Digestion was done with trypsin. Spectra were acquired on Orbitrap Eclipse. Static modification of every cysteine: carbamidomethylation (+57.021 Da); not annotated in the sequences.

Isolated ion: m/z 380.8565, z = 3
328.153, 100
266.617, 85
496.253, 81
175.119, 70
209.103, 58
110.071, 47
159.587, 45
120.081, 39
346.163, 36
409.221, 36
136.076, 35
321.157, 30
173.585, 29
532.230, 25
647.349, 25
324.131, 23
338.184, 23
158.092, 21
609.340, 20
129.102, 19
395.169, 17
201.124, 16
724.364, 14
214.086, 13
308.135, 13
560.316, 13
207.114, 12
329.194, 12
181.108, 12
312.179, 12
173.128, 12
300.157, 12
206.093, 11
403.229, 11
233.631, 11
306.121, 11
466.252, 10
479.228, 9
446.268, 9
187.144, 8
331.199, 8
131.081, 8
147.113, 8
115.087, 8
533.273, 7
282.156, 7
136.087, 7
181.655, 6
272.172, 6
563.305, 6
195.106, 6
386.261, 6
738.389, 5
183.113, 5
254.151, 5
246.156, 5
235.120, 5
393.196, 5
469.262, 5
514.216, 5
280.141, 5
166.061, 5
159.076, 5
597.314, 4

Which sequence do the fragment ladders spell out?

The precursor sits at m/z 380.8565 with charge 3+, so the neutral mass is 1139.548 Da.

From the C-terminus, the y series, with water plus one proton (19.018) as its origin:
y1 175.119: +156.101 = R
y2 338.184: +163.065 = Y
y3 409.221: +71.037 = A
y4 496.253: +87.032 = S
y5 609.340: +113.087 = L/I
y6 724.364: +115.024 = D
What is left from the last y ion to MH+: 416.19 = a stretch of undetermined residues

b fragments, read from the N-terminus, starting with one proton (1.007):
b2 209.103: +208.096 = possibly A + H
b3 346.163: +137.060 = H
b 532.230: +186.067 = possibly W, or A + D, or E + G

Between the cleavages of b 346.163 and y 724.364, by the precursor mass: 71.04 = A

So far the sequence reads <208.096>HADLSAYR, with masses in place of the unread parts. Read L as L or I.

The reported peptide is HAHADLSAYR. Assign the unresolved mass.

The gap of 208.096 is HA, calculated 208.096.
Calculated mass 1139.547 Da; observed 1139.548 Da.

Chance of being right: 99%
Fragment matches: 110.071: Imm-H; 131.081: SA-CO internal; 136.076: Imm-Y; 158.092: y1-NH3; 159.076: SA internal; 173.128: LS-CO internal; 173.585: b3^2; 175.119: y1; 181.108: a2; 183.113: LS-H2O internal; 201.124: LS internal; 209.103: b2; 266.617: b5^2; 280.141: AHA internal; 300.157: ADL internal; 321.157: y2-NH3; 324.131: HAD internal; 328.153: b3-H2O; 338.184: y2; 346.163: b3; 395.169: AHAD internal; 409.221: y3; 479.228: y4-NH3; 496.253: y4; 514.216: b5-H2O; 532.230: b5; 609.340: y5; 724.364: y6